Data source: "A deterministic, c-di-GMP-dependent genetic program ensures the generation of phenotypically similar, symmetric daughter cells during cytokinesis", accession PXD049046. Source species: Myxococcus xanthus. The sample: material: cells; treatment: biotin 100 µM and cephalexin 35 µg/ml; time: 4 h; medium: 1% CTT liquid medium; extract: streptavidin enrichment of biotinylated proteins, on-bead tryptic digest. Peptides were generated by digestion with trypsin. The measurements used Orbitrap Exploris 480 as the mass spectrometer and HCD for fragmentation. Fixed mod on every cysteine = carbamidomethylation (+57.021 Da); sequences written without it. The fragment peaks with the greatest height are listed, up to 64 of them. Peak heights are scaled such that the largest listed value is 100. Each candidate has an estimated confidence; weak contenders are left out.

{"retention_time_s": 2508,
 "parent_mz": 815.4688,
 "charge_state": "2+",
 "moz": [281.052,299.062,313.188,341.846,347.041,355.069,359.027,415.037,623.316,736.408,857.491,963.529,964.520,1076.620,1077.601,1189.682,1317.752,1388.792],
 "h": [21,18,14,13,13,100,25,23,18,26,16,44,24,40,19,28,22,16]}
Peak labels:
963.529: y8
1076.620: y9
1189.682: y10
736.408: y6
1317.752: y12
623.316: y5
1388.792: y13
313.188: b4
Peptide call: AAVAGALLNLLQNAYK
Est. probability: 90%
Modified residues: none | Precursor mass error: -1.2 ppm | Bond coverage: 7 of 15